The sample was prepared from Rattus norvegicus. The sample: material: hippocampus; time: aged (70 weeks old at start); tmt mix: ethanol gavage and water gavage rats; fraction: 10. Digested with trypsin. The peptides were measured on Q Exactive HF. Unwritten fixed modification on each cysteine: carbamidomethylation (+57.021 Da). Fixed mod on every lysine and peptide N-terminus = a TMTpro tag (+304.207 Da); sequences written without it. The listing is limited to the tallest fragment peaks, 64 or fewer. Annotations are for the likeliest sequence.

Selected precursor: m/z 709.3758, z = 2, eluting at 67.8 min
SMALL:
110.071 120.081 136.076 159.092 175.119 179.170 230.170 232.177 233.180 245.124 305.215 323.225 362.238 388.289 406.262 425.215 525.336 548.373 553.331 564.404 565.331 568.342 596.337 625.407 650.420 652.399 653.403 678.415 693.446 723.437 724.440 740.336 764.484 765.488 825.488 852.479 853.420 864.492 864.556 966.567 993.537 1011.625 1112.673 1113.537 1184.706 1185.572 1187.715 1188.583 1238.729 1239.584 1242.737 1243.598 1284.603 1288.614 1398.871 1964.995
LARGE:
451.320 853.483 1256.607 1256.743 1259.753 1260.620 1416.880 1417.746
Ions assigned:
- immonium Y, 136.076
- immonium W, 159.092
- y1, 175.119
- y2-NH3, 245.124
- intact tag, 305.215
- y3, 425.215
- b2, 565.331
- a3, 650.420
- b3, 678.415
- y5, 740.336
- y6, 853.420
- b4, 864.492
- b5, 993.537
- p, 1417.746
Peptide call: PYIWEYSR
Conf.: 0.65
Neutral mass: 1416.737 Da